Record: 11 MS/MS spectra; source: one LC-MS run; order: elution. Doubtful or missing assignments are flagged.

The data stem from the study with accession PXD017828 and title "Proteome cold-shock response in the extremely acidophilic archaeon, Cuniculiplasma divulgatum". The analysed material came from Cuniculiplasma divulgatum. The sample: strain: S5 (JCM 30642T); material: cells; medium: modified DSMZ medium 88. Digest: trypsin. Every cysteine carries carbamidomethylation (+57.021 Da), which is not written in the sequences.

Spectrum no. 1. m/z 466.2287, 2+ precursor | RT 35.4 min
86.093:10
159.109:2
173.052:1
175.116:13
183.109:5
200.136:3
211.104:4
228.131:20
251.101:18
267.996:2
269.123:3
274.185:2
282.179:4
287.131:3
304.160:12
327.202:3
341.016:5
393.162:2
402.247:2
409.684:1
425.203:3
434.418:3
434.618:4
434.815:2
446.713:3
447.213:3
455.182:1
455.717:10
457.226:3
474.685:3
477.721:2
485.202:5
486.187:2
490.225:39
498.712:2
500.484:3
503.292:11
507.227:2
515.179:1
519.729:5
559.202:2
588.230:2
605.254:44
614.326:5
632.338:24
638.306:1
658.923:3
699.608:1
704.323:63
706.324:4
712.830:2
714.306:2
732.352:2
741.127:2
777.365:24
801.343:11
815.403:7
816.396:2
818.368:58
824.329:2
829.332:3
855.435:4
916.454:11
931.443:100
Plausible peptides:
  INVDGEER (confidence 99%)
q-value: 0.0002; Stretches of unproven order: G5-E6
Explained peaks: 931.443 = prec | 704.323 = y6 | 818.368 = y7 | 605.254 = y5 | 490.225 = y4 | 228.131 = b2 | 175.116 = y1 | 304.160 = y2 | 801.343 = y7-NH3 | 211.104 = b2-NH3 | 200.136 = a2 | 327.202 = b3 | 287.131 = y2-NH3 | 457.226 = prec-H2O++ | 425.203 = b4-NH3 | 588.230 = y5-NH3 | 409.684 = y7++

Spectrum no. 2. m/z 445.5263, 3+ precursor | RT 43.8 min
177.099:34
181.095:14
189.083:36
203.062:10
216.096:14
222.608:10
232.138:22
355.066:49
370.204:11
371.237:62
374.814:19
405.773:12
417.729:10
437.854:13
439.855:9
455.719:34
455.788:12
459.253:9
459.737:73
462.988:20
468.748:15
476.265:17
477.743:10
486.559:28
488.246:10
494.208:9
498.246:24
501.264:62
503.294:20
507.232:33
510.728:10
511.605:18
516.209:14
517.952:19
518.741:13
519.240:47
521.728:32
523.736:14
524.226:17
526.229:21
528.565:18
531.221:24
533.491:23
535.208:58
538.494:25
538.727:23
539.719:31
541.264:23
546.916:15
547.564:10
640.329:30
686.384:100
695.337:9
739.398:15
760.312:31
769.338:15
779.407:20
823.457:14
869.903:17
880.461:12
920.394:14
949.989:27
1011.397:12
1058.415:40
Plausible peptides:
  CDIHYAMPDGR (confidence 60%)
  something else (confidence 40%)
Explained peaks: 760.312 = b6 | 232.138 = y2 | 439.855 = prec-NH3+++

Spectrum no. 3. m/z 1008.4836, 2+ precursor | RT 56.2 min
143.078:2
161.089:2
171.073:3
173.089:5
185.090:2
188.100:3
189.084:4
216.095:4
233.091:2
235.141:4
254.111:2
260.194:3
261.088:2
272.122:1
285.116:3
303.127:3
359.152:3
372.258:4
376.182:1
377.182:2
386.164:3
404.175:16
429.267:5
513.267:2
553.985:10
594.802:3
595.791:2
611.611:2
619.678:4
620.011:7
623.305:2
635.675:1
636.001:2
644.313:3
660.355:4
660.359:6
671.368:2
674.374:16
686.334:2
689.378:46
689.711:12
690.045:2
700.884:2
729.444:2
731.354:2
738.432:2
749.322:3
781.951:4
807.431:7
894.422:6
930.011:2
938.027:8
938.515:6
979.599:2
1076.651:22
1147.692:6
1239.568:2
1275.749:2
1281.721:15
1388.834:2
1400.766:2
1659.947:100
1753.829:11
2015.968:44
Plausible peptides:
  VYNLTSVDMVYEDDPKK (confidence 90%)
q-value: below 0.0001; Species: Cuniculiplasma divulgatum; Stretches of unproven order: V1-Y2, L4-V7, D8-V10, E12-D14, P15-K17
Explained peaks: 2015.968 = prec | 1753.829 = y15 | 894.422 = y7 | 372.258 = y3 | 235.141 = a2 | 1239.568 = y10 | 377.182 = b3 | 731.354 = y6

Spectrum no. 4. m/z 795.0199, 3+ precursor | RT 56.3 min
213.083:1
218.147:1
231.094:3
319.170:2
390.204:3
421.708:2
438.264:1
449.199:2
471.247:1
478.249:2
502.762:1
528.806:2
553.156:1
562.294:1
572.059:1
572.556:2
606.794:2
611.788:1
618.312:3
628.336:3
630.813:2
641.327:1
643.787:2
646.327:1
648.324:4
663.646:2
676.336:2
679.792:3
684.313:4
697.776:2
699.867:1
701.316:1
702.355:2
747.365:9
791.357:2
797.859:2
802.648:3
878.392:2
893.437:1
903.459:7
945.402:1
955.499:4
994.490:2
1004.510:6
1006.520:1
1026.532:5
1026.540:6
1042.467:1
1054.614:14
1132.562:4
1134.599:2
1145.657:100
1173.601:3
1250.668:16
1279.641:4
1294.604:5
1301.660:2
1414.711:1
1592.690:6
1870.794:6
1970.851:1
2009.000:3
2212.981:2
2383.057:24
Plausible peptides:
  GIENVDYPGLENHEDFEYSR (confidence 90%)
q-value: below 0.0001; Species: Cuniculiplasma divulgatum; Stretches of unproven order: G1-I2, N4-V5, P8-H13, E14-D15, F16-R20
Explained peaks: 2383.057 = prec | 1870.794 = y15 | 1592.690 = y13 | 684.313 = y5-NH3 | 791.357 = b7 | 878.392 = y14++ | 2212.981 = y18 | 945.402 = y7 | 1042.467 = y17++ | 701.316 = y5

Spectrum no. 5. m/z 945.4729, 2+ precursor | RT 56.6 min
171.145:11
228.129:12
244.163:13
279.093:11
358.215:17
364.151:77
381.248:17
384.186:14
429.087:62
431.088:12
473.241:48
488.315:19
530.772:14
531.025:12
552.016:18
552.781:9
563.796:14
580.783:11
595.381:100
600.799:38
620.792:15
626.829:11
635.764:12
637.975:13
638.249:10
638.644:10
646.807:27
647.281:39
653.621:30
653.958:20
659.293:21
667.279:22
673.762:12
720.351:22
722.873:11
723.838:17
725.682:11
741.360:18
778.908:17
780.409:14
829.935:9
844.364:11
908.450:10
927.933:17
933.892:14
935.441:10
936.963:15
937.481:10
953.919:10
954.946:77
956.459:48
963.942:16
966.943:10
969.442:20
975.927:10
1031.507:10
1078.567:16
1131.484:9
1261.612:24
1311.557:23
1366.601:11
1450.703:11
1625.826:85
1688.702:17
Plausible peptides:
  VNVQENQGIEYAGMLPK (confidence 60%)
  something else (confidence 40%)
Explained peaks: 1078.567 = y10 | 936.963 = prec-NH3++ | 530.772 = y10-H2O++ | 244.163 = y2 | 908.450 = y8

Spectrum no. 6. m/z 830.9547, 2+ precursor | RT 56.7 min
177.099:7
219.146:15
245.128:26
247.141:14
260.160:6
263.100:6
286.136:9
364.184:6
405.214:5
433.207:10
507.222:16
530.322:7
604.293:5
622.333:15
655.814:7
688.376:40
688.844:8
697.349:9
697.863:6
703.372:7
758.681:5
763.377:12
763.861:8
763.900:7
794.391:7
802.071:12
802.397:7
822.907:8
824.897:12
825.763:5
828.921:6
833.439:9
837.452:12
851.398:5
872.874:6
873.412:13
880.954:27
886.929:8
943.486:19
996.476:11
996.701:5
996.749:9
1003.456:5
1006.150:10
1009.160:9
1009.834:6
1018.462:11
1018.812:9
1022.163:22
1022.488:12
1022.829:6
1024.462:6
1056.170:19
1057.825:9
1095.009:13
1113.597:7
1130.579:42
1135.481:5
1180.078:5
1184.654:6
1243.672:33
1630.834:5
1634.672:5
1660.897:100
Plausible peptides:
  TYVIAGIGPGQGLSTAR (confidence 90%)
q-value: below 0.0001; Species: Cuniculiplasma divulgatum; Stretches of unproven order: T1-V3, G6-I7, G8-R17
Explained peaks: 1660.897 = prec | 943.486 = y10 | 1113.597 = y12 | 1184.654 = y13 | 364.184 = b3

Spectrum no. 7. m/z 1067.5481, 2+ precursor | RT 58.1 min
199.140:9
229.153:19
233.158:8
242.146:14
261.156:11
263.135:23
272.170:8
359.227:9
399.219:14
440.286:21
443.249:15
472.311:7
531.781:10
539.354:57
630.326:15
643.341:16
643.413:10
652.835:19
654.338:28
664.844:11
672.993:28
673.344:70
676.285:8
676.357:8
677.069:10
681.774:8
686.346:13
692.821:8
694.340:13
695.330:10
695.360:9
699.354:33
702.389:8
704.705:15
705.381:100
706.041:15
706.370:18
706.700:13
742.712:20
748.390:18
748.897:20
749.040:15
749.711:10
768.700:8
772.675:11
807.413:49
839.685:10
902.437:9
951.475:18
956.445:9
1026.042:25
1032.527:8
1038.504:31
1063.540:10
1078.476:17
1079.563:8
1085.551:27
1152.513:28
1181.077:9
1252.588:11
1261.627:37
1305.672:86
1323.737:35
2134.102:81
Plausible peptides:
  ILNDGGVVVTQSGSPFYQPR (confidence 60%)
  something else (confidence 40%)
Explained peaks: 2134.102 = prec | 807.413 = y6 | 1038.504 = y9 | 951.475 = y8 | 1079.563 = b11-NH3 | 272.170 = y2

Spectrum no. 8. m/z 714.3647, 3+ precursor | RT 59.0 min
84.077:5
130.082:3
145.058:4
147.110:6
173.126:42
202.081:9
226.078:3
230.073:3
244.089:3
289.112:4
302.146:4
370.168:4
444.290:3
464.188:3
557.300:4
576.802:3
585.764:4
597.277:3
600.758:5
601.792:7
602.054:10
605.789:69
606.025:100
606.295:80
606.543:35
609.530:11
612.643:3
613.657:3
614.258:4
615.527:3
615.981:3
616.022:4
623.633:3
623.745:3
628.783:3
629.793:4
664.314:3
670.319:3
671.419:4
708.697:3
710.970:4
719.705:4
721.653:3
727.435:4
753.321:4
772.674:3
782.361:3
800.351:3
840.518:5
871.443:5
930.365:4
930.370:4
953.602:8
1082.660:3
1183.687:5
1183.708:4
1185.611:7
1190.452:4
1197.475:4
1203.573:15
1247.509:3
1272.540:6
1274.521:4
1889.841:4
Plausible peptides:
  KLEIEEEPENQMNLIVGR (confidence 90%)
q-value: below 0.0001; Species: Cuniculiplasma divulgatum; Stretches of unproven order: K1-E7, P8-N10, N13-L14, I15-R18
Explained peaks: 606.295 = b10++ | 871.443 = b7 | 671.419 = y6 | 597.277 = b10-H2O++ | 444.290 = y4 | 670.319 = b11++ | 708.697 = prec-NH3+++

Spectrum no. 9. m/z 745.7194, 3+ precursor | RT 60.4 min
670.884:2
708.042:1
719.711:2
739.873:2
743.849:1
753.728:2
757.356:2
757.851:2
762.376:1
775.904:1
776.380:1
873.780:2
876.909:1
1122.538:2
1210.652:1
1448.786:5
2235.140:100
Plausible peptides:
  HTMLNLSVEDTNQLHEIIK (confidence 60%)
  something else (confidence 40%)
Explained peaks: 2235.140 = prec | 1122.538 = b10-H2O | 1210.652 = y10

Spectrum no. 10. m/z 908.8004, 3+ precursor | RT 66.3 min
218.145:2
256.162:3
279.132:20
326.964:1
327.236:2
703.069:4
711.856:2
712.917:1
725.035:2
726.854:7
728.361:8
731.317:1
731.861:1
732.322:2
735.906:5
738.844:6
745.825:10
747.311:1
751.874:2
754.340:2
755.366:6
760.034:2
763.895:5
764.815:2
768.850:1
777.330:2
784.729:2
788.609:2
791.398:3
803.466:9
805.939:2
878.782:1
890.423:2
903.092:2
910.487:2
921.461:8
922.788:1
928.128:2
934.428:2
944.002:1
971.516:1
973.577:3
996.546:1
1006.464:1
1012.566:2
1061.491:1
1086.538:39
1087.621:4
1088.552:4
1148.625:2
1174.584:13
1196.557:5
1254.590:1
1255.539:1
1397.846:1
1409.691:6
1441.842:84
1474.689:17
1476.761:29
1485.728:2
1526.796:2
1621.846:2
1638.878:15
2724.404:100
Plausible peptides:
  KLSQDEIGLNLNEAIPVISSDKPED (confidence 60%)
  something else (confidence 40%)
Explained peaks: 2724.404 = prec | 1086.538 = y10 | 1638.878 = b15 | 890.423 = y8 | 777.330 = y7 | 1621.846 = b15-NH3

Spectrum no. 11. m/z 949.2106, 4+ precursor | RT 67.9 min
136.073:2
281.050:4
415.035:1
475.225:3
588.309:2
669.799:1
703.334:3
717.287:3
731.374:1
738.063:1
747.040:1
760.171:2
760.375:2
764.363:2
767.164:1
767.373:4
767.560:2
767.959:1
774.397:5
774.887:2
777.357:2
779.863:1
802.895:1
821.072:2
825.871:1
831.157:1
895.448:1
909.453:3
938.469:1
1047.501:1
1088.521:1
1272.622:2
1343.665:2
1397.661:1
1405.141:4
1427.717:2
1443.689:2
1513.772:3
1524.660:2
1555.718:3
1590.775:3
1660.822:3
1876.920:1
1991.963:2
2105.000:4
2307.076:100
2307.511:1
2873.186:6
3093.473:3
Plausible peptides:
  TFYHQPNPAKPDEILCHDLLAPEGYGEILGGGER (confidence 60%)
  something else (confidence 40%)
Explained peaks: 475.225 = y5 | 3093.473 = b27 | 588.309 = y6 | 821.072 = b21+++